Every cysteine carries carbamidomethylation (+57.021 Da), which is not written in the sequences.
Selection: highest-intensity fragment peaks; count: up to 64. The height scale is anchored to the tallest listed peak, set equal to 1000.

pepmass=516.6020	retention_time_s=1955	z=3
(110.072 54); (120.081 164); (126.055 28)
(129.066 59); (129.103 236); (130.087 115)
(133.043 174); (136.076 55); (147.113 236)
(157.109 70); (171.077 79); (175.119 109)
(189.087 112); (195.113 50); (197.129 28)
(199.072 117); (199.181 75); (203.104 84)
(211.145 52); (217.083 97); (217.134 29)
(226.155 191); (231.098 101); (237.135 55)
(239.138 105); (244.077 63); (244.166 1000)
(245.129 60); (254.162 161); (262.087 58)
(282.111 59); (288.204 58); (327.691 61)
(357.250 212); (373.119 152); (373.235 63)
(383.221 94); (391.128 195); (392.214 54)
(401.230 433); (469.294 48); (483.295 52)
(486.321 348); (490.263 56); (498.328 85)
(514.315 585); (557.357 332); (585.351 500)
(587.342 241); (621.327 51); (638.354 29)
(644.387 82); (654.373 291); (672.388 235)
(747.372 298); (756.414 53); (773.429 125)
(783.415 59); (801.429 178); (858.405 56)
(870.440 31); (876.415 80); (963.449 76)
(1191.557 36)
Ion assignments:
- y1+, 147.113
- y2+, 244.166
- y3+, 357.250
- y5+, 587.342
- y6+, 747.372
- y7+, 876.415
- y8+, 963.449
- b2+, 254.162
- b3+, 401.230
- b4+, 514.315
- b5+, 585.351
- b6+, 672.388
- b7+, 801.429
- b10+, 1191.557
- y1-H2O+, 129.103
- y1-NH3+, 130.087
- y2-H2O+, 226.155
- y7-H2O+, 858.405
- b2-NH3+, 237.135
- b3-H2O+, 383.221
- b6-H2O+, 654.373
- b6-H2O++, 327.691
- b7-H2O+, 783.415
- b7-H2O++, 392.214
- a3+, 373.235
- a4+, 486.321
- a5+, 557.357
- a6+, 644.387
- a7+, 773.429
- int(SE-CO), 189.087
- int(SE-H2O), 199.072
- int(TE-CO), 203.104
- int(LP), 211.145
- int(SE), 217.083
- int(PF-CO), 217.134
- int(TE), 231.098
- int(CT-H2O), 244.077
- int(PF), 245.129
- int(CT), 262.087
- int(ECT-H2O), 373.119
- int(ECT), 391.128
- immonium F, 120.081
- immonium C(cam), 133.043
Rank 1: RPFLASECTELPK
Estimated confidence: high
Alternatives: none found
PTMs: only the fixed ones; Chemical formula: C68H110N18O21S; Calculated mass: 1546.7814 Da; Share of listed intensity explained: 86%; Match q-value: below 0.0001; Protein: Pre-mRNA-splicing factor ISY1 homolog (ISY1, Q9ULR0); Location: 29-41; Precursor neutral mass: 1546.784 Da

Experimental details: Sample species: Homo sapiens. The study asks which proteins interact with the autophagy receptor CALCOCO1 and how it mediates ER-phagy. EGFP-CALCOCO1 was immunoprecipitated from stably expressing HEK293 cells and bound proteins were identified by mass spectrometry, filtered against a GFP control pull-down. Sample conditions: strain: Flp-In T-REx HEK293; material: cell lysate; genotype: stable expression of EGFP-CALCOCO1; treatment: bait: EGFP-CALCOCO1; extract: GFP immunoprecipitate. Enzymatic digestion was performed using trypsin. The instrument was Q Exactive, and the fragmentation method was HCD.